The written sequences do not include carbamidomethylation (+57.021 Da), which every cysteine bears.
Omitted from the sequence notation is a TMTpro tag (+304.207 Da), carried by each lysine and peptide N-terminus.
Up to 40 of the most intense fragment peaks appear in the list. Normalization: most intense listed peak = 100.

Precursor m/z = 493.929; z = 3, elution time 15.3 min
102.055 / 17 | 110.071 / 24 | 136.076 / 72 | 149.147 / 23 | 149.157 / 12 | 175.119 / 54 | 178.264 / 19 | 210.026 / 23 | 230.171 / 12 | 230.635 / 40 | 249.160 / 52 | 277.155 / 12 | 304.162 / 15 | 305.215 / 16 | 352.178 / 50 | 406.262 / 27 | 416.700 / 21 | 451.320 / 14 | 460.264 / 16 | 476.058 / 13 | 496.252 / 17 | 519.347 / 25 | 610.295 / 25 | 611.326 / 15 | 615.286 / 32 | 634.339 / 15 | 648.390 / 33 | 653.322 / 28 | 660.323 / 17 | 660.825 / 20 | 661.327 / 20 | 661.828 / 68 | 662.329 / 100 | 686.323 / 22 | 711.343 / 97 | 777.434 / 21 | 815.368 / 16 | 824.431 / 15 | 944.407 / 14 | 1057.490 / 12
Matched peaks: y(1) +R at 175.119; y(2) +E at 304.162; y(3) +R at 460.264; y(3)^2 at 230.635; y(6)^2 +AGD at 352.178; y(7)^2 +E at 416.700; b(1) +T at 406.262; b(2) +L at 519.347; b(3) +E at 648.390; b(4) +E at 777.434; y(5)-NH3 at 615.286; y(6)-NH3 at 686.323; y(7)-NH3 at 815.368; y(8)-NH3 at 944.407; y(9)-NH3 at 1057.490; imm. E at 102.055; intact tag at 305.215
Putative IDs:
- TLEEAGDRER: 0.99
Modified residues: only the fixed ones
Elemental formula: C54[13C]7H103N17[15N]2O23
Intensity explained: 38%
Backbone bonds with an ion: 7 of 9
Protein's organism: Mus musculus
Precursor neutral mass: 1478.765 Da
Residues the ladder does not order: A5-D7

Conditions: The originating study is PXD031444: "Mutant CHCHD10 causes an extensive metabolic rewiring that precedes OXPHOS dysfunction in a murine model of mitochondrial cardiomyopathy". The sample was taken from Mus musculus. Sample conditions: material: heart. Cleavage enzyme: trypsin. Fragmentation: HCD; instrument: Orbitrap Fusion Lumos.